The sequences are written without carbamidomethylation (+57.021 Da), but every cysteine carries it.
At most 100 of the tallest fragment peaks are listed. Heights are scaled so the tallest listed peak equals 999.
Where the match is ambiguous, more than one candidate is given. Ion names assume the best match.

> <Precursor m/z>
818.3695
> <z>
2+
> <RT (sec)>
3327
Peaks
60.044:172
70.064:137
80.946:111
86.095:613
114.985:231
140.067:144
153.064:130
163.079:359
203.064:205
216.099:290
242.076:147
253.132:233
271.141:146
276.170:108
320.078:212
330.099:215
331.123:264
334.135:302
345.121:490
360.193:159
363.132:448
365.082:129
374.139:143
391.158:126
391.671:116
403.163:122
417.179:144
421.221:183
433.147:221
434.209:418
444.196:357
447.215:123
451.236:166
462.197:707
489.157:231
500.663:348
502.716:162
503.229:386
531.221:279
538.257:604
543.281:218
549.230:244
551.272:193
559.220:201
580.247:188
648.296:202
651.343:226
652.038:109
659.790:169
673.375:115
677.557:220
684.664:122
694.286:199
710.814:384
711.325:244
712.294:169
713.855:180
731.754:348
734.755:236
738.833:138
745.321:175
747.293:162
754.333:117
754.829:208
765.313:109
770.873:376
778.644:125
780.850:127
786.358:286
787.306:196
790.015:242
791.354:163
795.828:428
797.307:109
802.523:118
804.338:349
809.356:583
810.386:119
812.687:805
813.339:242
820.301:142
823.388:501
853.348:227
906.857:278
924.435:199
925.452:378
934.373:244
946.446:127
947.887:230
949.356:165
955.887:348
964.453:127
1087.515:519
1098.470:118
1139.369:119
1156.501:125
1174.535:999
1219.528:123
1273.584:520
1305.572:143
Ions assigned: y4+ (538.257), y5+ (651.343), y7+ (823.388), y8+ (924.435), y9+ (1087.515), y10+ (1174.535), y11+ (1273.584), y12++ (710.814), y13++ (754.333), b3+ (216.099), b4+ (363.132), b5+ (462.197), b6+ (549.230), b7+ (712.294), b8+ (813.339), b11+ (1098.470), y10-H2O+ (1156.501), y13-H2O++ (745.321), b4-H2O+ (345.121), b6-H2O+ (531.221), b7-CH4SO+ (648.296), b7-H2O+ (694.286), parent-H2O++ (809.356), immonium S (60.044), immonium L/I (86.095), y13++ M+1 (754.829)
Peptide matches:
  AGSM(+15.99)VSYTGDISFER	almost certain
Modified residues: oxidation on M4 | Formula: C69H106N18O26S | Cleavages seen: 9 of 14 | Taxon: Haloferax mediterranei | Neutral mass: 1634.724 Da

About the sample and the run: This sample is of Haloferax mediterranei ATCC 33500 origin. Sample details: strain: R-4 (ATCC 33500); material: membrane fraction (detergent micelles); genotype: wild type; treatment: anaerobic with 50 mM nitrate (denitrifying); time: 6 days anaerobic incubation; medium: 20% salt water with 0.5% yeast extract; extract: Triton X-100 solubilised membrane proteins; method: reversed-phase peptide LC, positive ESI QTOF, Auto MS/MS. Digest: trypsin. MS2 fragmentation method: CID.